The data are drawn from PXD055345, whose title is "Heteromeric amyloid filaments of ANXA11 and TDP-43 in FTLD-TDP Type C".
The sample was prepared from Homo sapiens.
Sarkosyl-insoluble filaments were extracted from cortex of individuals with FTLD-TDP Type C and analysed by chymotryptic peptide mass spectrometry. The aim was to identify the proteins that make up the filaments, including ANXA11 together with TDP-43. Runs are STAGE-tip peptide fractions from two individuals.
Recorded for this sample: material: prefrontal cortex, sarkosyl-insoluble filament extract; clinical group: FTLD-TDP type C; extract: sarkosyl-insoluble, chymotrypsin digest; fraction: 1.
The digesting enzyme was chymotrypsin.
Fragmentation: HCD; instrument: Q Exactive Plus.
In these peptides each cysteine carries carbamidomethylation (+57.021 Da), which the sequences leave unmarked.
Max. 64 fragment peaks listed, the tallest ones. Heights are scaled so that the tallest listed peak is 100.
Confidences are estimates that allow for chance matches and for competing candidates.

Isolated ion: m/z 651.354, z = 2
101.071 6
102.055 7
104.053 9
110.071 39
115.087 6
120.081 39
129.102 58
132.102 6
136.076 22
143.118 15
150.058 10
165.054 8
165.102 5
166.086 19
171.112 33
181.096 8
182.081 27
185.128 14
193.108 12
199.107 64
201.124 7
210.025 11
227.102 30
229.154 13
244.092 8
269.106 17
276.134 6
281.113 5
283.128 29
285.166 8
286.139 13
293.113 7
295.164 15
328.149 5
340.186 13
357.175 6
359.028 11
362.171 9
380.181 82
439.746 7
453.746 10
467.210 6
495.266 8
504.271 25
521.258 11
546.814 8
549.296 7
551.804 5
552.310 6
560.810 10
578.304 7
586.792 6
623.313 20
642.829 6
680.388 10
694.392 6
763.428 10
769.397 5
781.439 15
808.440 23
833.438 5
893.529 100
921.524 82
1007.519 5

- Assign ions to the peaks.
  182.08: y(1) | 295.16: y(2) | 521.26: y(4) | 269.11: b(2) | 680.39: b(6) | 781.44: b(7) | 439.75: b(8)^2+ | 1007.52: b(9) | 504.27: b(9)^2+ | 560.81: b(10)^2+ | 549.30: b(5)-H2O | 763.43: b(7)-H2O | 495.27: b(9)-H2O^2+ | 551.80: b(10)-H2O^2+ | 642.83: precursor-NH3^2+ | 328.15: TPE internal | 340.19: PEL internal | 102.06: imm(E) | 104.05: imm(M) | 110.07: imm(H) | 136.08: imm(Y) | 552.31: b(10)-H2O^2+ iso1

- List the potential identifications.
  HMAKVLTPELY 90%